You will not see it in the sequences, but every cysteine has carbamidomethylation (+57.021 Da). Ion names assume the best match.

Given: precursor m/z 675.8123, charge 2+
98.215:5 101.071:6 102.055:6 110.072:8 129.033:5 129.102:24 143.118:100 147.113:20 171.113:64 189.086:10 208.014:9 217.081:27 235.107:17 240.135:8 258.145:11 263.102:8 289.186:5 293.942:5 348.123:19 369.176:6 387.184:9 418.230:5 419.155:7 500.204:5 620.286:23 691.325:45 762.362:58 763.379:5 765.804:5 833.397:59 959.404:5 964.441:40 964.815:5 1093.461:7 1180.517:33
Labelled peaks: E immonium at 102.06, y(1)-H2O at 129.10, a(2) at 143.12, y(1) at 147.11, b(2) at 171.11, SE-CO internal at 189.09, SE internal at 217.08, b(3)-H2O at 240.14, b(3) at 258.15, y(3) at 289.19, SEM internal at 348.12, b(4)-H2O at 369.18, b(4) at 387.18, y(4) at 418.23, y(6) at 620.29, y(7) at 691.33, y(8) at 762.36, y(9) at 833.40, y(10) at 964.44, y(12) at 1180.52
Best candidate: AVSEMAAASDEAAK, confident, 99%
Monoisotopic mass: 1349.6133 Da
Bond coverage: 10 of 13
Observed mass: 1349.610 Da

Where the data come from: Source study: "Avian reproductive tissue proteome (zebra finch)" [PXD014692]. Sampled organism(s): Taeniopygia guttata. The sample: run type: fraction series; extract: RIPA buffer protein extract, SDS-PAGE in-gel tryptic digest. The protease used was trypsin. Tandem mass spectra were obtained on Q Exactive by means of HCD fragmentation.